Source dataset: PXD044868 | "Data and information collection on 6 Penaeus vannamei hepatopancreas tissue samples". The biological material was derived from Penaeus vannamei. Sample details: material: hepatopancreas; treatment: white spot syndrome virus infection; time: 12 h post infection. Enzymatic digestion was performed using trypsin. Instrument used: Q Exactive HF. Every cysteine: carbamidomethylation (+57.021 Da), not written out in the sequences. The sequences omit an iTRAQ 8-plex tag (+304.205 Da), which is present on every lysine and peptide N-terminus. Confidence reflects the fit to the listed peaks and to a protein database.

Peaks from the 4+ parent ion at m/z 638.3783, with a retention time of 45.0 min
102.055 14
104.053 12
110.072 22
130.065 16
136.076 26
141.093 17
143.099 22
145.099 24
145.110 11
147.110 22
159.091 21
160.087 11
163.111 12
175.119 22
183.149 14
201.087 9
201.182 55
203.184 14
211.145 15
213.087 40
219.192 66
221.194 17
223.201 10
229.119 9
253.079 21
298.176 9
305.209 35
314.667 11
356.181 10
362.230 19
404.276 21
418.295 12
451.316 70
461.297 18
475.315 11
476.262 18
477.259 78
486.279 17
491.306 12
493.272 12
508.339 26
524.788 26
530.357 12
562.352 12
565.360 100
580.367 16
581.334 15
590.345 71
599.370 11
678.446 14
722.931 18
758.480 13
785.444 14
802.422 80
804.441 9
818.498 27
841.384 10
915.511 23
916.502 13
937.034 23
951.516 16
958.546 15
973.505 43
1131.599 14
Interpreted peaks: 451.316 = y(1), 508.339 = y(2), 565.360 = y(3), 678.446 = y(4), 818.498 = y(10)^2, 362.230 = b(1), 477.259 = b(2), 590.345 = b(3), 802.422 = b(5), 915.511 = b(6), 722.931 = b(8)^2, 937.034 = b(12)^2, 491.306 = y(2)-NH3, 562.352 = a(3), 958.546 = int(PKVEAE), 102.055 = E immonium
Interpretation: GDIPDIPKVEAEIGGK
Probability: 99%
Modified residues: only the fixed ones; Calculated monoisotopic mass: 2549.4833 Da; Error: +0.3 ppm; Bonds covered: 10 of 15; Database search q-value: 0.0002; Residues whose order the peaks leave open: P4-D5, P7-K8, V9-E12